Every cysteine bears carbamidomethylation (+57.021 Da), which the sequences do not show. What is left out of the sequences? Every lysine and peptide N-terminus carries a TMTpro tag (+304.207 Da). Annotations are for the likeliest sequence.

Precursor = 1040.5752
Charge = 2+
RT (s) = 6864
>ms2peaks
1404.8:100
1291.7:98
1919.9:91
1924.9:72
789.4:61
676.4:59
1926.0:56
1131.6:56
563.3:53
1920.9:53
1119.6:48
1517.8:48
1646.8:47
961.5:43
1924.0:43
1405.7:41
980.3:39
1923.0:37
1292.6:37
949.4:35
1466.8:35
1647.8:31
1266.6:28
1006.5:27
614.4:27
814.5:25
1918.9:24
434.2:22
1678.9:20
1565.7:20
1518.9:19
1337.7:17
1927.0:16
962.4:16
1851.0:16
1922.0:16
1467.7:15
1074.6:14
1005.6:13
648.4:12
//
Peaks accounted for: [(614.4, "y6"), (814.5, "y8 +AE"), (961.5, "y9 +F"), (1074.6, "y10 +L"), (1131.6, "y11 +G"), (1291.7, "y12 +C"), (1404.8, "y13 +L"), (1517.8, "y14 +I"), (1646.8, "y15 +E"), (434.2, "b1 +E"), (563.3, "b2 +E"), (676.4, "b3 +I"), (789.4, "b4 +L"), (949.4, "b5 +C"), (1006.5, "b6 +G"), (1119.6, "b7 +L"), (1266.6, "b8 +F"), (1337.7, "b9 +A"), (1466.8, "b10 +E"), (1565.7, "b11 +V"), (1678.9, "b12 +L"), (648.4, "a3"), (962.4, "y9 isotope"), (1292.6, "y12 isotope"), (1405.7, "y13 isotope"), (1467.7, "b10 isotope"), (1518.9, "y14 isotope"), (1647.8, "y15 isotope")]
Best match: EEILCGLFAEVLGVAR (confidence 99%)
Modified residues: only the fixed ones | Chemical formula: C87[13C]7H155N21[15N]2O27S | Theoretical neutral mass: 2079.1359 Da | Precursor mass error: -0.0 ppm | Share of listed intensity explained: 69% | Cleavages seen: 12 of 15 | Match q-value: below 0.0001 | Source protein: Siderophore biosynthesis non-ribosomal peptide synthetase modules, Bacillibactin synthetase component F (KY5_0656c, A0A291Q2H8) | Residues: 970-985 | Organism: Streptomyces formicae | Order not fixed by the main ion series: G13-R16

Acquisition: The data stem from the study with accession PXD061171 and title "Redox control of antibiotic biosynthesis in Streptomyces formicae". The sample comes from Streptomyces formicae. Experimental condition: material: whole-cell biomass; medium: SFM agar; time: 5 days growth. Protease for the digest: trypsin. Fragmentation was carried out by CID, with Orbitrap Eclipse as the instrument. Fragment masses are of low resolution, good to about 0.5 m/z.